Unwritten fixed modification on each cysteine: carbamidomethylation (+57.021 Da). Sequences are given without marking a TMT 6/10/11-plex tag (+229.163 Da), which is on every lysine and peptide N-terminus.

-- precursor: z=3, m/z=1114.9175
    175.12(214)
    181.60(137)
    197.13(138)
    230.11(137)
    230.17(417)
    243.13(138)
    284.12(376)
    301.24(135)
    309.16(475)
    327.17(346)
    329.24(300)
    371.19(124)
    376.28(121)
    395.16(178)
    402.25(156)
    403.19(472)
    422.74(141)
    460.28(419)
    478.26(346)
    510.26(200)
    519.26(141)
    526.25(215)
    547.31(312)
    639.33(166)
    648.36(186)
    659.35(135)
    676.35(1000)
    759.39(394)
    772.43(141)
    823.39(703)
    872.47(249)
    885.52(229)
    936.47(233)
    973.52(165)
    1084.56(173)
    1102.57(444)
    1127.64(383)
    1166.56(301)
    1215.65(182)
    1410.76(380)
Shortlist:
* VMSEM[+15.9949]LTELVPTQVEPADLELLQELNR [very strong, 99%]
PTMs: oxidation on M5 | Molecular formula: C142[13C]4H245N34[15N]O49S2 | Intensity explained: 83% | Cleavages seen: 14 of 26 | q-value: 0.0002 | Source protein: Target of myb1 homolog (Chicken), isoform CRA_a (Tom1, A6JY95) | Location: 233-259 | Taxon: Rattus norvegicus | Neutral mass: 3341.731 Da
Fragment ions:
m/z 175.12: y1+
m/z 197.13: int VP
m/z 230.11: int TQ
m/z 230.17: cleaved tag
m/z 243.13: int EL
m/z 284.12: int PAD
m/z 301.24: a1+
m/z 309.16: int PTQ-H2O
m/z 327.17: int PTQ
m/z 329.24: b1+
m/z 371.19: int LQE
m/z 402.25: y3+
m/z 460.28: b2+
m/z 526.25: int PADLE
m/z 547.31: b3+
m/z 639.33: int PADLEL
m/z 648.36: a4+
m/z 659.35: y5+
m/z 676.35: b4+
m/z 759.39: b5-CH4SO+
m/z 772.43: y6+
m/z 823.39: b5+
m/z 872.47: b6-CH4SO+
m/z 885.52: y7+
m/z 936.47: b6+
m/z 973.52: b7-CH4SO+
m/z 1102.57: b8-CH4SO+
m/z 1127.64: y9+
m/z 1166.56: b8+
m/z 1215.65: b9-CH4SO+
m/z 1410.76: y12+

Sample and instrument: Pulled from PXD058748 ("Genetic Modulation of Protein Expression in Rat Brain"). Material from Rattus norvegicus was analysed. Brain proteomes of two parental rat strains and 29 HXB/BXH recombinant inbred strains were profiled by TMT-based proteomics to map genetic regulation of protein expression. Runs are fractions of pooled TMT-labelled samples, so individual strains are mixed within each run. The sample: material: whole brain. The proteins underwent trypsin digestion. Run on Orbitrap Fusion, fragmented with HCD.